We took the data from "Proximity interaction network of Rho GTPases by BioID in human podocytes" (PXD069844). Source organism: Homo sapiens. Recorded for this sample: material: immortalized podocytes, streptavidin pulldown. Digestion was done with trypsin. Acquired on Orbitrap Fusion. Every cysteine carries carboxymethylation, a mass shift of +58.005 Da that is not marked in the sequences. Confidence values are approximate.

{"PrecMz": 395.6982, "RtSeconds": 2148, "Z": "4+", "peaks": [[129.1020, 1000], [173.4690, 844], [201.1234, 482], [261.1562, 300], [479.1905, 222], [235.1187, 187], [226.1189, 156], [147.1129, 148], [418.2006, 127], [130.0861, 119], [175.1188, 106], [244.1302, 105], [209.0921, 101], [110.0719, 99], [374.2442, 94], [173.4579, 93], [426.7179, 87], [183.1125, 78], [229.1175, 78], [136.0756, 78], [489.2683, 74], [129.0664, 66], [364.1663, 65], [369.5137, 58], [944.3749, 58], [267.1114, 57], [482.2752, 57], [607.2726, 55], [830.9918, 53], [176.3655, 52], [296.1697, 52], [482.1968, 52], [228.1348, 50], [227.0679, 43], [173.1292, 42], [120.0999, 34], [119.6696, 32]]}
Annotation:
110.0719 immonium H
129.1020 y1-H2O
130.0861 y1-NH3
147.1129 y1
201.1234 a2
229.1175 b2
244.1302 y2-NH3
261.1562 y2
296.1697 b5++
374.2442 y3
418.2006 b7++
479.1905 int. PHED
489.2683 y4
Putative peptide: DLKPHEDQQDINK
How sure: 99%
Mods: none; Theoretical neutral mass: 1578.7638 Da; Precursor error: -0.1 ppm; Backbone bonds with an ion: 7 of 12; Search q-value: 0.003; Measured neutral mass: 1578.764 Da; Residues the ladder does not order: D1-L2, K3-H5, E6-D7